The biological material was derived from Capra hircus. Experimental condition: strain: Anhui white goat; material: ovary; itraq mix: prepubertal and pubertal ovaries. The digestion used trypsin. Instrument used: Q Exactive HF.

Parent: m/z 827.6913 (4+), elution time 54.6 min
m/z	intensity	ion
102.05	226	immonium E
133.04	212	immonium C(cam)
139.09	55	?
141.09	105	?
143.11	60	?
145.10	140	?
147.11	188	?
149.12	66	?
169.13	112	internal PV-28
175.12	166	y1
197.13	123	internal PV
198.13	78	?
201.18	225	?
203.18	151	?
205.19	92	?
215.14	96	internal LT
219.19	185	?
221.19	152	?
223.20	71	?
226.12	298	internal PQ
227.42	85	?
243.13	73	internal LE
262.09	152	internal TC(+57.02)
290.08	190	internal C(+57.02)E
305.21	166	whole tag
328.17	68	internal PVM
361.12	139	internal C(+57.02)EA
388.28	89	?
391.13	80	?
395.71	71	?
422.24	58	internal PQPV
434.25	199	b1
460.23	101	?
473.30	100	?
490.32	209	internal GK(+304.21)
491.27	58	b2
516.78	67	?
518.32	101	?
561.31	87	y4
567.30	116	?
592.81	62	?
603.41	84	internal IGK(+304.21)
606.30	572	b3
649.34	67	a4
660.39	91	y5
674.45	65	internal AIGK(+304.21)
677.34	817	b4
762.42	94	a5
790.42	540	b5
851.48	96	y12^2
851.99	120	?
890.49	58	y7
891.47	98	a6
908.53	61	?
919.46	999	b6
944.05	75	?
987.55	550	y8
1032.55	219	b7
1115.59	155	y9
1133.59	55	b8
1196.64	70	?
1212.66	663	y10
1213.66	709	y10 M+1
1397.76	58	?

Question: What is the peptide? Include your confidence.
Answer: (+304.21)-EGDALELTC(+57.02)EAIGK(+304.21)PQPVMVTWVR
Posterior probability: 0.99
Other possibilities: n/a

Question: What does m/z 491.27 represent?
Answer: It is b2 at m/z 491.27: the first 2 residues (EG), charge 1+.

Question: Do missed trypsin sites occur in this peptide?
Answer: No missed cleavages.

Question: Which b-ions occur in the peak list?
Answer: b1, b2, b3, b4, b5, b6, b7 and b8.